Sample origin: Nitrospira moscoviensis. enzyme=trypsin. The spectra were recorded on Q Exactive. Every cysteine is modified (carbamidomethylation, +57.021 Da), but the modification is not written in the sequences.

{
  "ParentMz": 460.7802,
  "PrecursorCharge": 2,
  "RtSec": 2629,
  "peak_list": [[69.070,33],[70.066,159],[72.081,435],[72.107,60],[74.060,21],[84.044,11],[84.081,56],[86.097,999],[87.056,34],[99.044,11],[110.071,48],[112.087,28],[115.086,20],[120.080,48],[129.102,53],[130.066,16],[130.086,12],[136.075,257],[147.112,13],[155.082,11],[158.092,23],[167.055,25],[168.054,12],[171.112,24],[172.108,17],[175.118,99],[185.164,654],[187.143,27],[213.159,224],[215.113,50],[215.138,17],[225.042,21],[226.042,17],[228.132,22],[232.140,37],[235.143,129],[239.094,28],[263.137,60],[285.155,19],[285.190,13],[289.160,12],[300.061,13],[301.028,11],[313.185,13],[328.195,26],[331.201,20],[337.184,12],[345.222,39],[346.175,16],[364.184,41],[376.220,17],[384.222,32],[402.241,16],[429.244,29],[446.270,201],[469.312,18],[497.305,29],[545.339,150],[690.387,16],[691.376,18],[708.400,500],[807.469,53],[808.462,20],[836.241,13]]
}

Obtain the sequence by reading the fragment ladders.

Given a precursor m/z of 460.7802 and a charge of 2+, the neutral mass equals 919.546 Da.

y ladder from the C-terminus, baseline water + proton = 19.018:
y1 175.118: +156.100 = R
y2 232.140: +57.022 = G
y3 345.222: +113.082 = L/I
y4 446.270: +101.048 = T
y5 545.339: +99.069 = V
y6 708.400: +163.061 = Y
y7 807.469: +99.069 = V
The whole peptide (MH+) lies 113.08 above the last y ion, matching L/I

Take a proton (1.007) as the start and read the b series from the N-terminus:
b2 213.159: +212.152 = perhaps L/I + V (order unknown)
b3 376.220: +163.061 = Y

We match the spectrum to IVYVTLGR, calculated mass 919.549 Da. These steps cannot tell L from I.

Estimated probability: 99%
Identified fragments: 86.097 -> imm(L/I) | 185.164 -> a2 | 708.400 -> y6 | 72.081 -> imm(V) | 136.075 -> imm(Y) | 213.159 -> b2 | 446.270 -> y4 | 545.339 -> y5 | 235.143 -> internal VY-CO | 175.118 -> y1 | 263.137 -> internal VY | 807.469 -> y7 | 215.113 -> y2-NH3 | 364.184 -> internal YVT | 345.222 -> y3 | 232.140 -> y2 | 429.244 -> y4-NH3 | 112.087 -> imm(R-NH3) | 187.143 -> internal TL-CO | 328.195 -> y3-NH3 | 171.112 -> internal LG | 158.092 -> y1-NH3 | 74.060 -> imm(T) | 691.376 -> y6-NH3 | 376.220 -> b3 | 215.138 -> internal TL | 346.175 -> internal YVT-H2O | 690.387 -> y6-H2O